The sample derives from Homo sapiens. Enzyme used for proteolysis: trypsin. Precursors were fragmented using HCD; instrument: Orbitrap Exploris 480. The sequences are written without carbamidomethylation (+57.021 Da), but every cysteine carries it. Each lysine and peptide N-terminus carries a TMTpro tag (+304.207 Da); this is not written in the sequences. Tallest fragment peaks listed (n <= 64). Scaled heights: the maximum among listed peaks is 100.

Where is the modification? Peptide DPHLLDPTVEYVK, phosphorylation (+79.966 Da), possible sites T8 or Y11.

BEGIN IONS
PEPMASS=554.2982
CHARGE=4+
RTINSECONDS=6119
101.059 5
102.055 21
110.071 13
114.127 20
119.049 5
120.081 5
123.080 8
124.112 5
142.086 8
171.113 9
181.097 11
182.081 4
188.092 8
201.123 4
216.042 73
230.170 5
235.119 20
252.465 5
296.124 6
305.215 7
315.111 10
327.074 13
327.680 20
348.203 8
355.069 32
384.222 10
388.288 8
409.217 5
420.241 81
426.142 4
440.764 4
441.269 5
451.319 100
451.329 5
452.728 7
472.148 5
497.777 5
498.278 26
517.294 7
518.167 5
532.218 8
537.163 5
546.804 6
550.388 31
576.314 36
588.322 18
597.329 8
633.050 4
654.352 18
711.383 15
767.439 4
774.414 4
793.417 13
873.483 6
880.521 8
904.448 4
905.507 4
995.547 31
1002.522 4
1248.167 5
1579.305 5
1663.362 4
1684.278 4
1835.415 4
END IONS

With the modification at Y11, the peptide reads DPHLLDPTVEY[Phospho]VK. The modification must be on Y11, not on T8, to fit b8^2 at 597.329, b10^2 at 711.383 and y3 at 793.417.

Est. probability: 99%
Peak annotations:
- 102.055: immonium E
- 110.071: immonium H
- 201.123: internal TV
- 216.042: immonium Y(ph)
- 235.119: internal PH
- 305.215: tag ion
- 327.680: b3^2
- 348.203: internal PHL
- 384.222: b4^2
- 420.241: b1
- 440.764: b5^2
- 451.319: y1
- 452.728: y4-H2O^2
- 472.148: internal VEY[Phospho]
- 498.278: b6^2
- 517.294: b2
- 546.804: b7^2
- 550.388: y2
- 576.314: internal PHLLD
- 588.322: b8-H2O^2
- 597.329: b8^2
- 654.352: b3
- 711.383: b10^2
- 767.439: b4
- 793.417: y3
- 880.521: b5
- 904.448: y4-H2O
- 995.547: b6